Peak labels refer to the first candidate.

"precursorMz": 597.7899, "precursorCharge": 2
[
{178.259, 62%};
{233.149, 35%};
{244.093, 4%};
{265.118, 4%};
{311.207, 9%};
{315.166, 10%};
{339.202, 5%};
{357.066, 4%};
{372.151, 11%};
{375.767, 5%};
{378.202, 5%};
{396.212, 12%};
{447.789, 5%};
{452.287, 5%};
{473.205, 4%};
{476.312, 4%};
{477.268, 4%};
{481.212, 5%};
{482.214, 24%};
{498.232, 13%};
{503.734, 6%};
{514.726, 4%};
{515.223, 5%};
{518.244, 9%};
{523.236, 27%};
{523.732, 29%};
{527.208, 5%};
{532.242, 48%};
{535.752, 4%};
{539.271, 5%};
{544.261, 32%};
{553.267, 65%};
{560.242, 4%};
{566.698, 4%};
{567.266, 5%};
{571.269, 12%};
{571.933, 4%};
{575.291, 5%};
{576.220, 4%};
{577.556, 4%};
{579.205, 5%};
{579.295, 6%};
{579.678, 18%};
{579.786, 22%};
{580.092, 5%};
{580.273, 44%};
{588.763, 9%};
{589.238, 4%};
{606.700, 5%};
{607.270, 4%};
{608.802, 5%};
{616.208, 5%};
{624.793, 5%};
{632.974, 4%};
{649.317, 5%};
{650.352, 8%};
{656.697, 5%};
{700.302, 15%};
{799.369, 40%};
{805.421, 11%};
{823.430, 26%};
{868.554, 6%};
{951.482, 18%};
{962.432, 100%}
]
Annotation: [(233.15, "y2 +TL"), (396.21, "y3 +Y"), (823.43, "y7"), (951.48, "y8 +Q"), (244.09, "b2 +NE"), (372.15, "b3 +Q"), (700.30, "b6 +GDR"), (799.37, "b7 +V"), (962.43, "b8 +Y"), (532.24, "b9 2+ +T"), (378.20, "y3-H2O"), (477.27, "y4-H2O"), (805.42, "y7-H2O"), (473.21, "b8-NH3 2+"), (523.24, "b9-H2O 2+"), (523.73, "b9-NH3 2+"), (265.12, "int(YT)")]
Peptide call: NEQGDRVYTL
Conf.: high
Alternatives: none
Chemical formula: C50H79N15O19; Bonds covered: 6 of 9; From protein: H/ACA ribonucleoprotein complex subunit 3 (NOP10, Q9NPE3); Location: 8-17; Species: Homo sapiens; Residues whose order the peaks leave open: N1-E2, G4-R6

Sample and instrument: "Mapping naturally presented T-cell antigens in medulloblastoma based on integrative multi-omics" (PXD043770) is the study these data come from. The sample was prepared from Homo sapiens. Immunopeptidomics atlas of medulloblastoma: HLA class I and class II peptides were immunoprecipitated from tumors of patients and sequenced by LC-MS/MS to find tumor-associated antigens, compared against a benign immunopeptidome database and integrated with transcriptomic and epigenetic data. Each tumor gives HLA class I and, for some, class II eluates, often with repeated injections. Recorded for this sample: material: brain tumor tissue; clinical group: medulloblastoma; extract: HLA class I immunoprecipitation (W6/32). Which protease was used? None; the peptides were measured undigested. Note that the data were acquired on Orbitrap Fusion Lumos with CID fragmentation.